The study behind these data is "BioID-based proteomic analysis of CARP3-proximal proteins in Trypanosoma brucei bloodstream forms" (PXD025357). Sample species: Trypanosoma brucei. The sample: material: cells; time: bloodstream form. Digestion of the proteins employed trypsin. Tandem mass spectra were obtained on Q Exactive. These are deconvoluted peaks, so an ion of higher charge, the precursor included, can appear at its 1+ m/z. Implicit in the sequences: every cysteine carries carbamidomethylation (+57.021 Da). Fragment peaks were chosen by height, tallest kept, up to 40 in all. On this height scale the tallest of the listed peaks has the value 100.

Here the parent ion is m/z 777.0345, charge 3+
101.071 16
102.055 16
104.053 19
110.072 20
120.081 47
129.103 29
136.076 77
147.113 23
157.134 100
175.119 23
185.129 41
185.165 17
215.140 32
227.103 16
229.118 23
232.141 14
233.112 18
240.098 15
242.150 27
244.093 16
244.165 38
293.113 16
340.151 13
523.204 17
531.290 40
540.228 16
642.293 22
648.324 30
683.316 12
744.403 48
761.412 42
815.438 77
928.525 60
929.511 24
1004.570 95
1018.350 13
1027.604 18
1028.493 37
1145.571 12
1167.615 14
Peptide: EQQDCPEMVNAVIANVAEVGR (probable)
PTMs: only the fixed ones
Elemental formula: C95H157N29O35S2
Monoisotopic mass: 2328.0838 Da
Intensity explained: 28%
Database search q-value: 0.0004
Order not shown by the fragments: E1-V12, N15-V16, A17-V19
Identified fragments:
101.071 16 Q immonium
102.055 16 a(1)
104.053 19 M immonium
110.072 20 n/a
120.081 47 n/a
129.103 29 n/a
136.076 77 n/a
147.113 23 n/a
157.134 100 n/a
175.119 23 y(1)
185.129 41 n/a
185.165 17 n/a
215.140 32 n/a
227.103 16 n/a
229.118 23 n/a
232.141 14 y(2)
233.112 18 n/a
240.098 15 b(2)-H2O
242.150 27 n/a
244.093 16 n/a
244.165 38 n/a
293.113 16 n/a
340.151 13 n/a
523.204 17 n/a
531.290 40 y(5)
540.228 16 n/a
642.293 22 PEMVNA internal
648.324 30 n/a
683.316 12 n/a
744.403 48 y(7)
761.412 42 n/a
815.438 77 y(8)
928.525 60 y(9)
929.511 24 n/a
1004.570 95 n/a
1018.350 13 n/a
1027.604 18 n/a
1028.493 37 n/a
1145.571 12 n/a
1167.615 14 n/a